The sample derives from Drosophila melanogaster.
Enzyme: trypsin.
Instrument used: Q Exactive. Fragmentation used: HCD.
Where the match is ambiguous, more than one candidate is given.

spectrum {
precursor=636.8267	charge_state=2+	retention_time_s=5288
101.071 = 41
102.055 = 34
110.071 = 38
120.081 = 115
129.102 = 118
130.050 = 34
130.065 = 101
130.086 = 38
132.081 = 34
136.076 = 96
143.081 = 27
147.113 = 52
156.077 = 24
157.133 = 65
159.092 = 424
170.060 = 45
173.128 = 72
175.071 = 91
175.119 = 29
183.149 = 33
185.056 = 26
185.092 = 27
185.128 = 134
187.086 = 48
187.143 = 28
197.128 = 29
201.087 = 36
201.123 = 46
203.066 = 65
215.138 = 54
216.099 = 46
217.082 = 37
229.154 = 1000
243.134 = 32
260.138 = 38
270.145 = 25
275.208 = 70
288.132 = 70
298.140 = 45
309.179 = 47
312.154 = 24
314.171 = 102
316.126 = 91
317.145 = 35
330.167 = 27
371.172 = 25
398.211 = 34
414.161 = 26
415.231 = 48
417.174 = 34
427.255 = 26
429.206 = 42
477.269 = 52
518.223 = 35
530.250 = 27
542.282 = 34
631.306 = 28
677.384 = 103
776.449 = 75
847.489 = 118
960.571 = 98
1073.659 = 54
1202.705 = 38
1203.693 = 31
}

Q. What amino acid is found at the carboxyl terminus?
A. Leucine or isoleucine [L/I].

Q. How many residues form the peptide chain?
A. Length: 11 residues.

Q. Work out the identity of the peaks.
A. 101.071 immonium Q; 102.055 immonium E; 157.133 a2; 159.092 immonium W; 185.128 b2; 229.154 y2; 312.154 int. LDT-H2O; 314.171 b3; 317.145 int. TSQ; 330.167 int. LDT; 415.231 y3; 427.255 b4; 542.282 b5

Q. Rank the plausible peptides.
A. IAELDTSQWPL
Estimated probability: 0.99

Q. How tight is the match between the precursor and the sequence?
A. Taking 636.8272 as the calculated m/z, the error equals -0.7 ppm.

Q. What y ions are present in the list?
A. y2 and y3.

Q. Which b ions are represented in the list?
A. b2, b3, b4 and b5.

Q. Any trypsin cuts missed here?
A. Zero missed sites.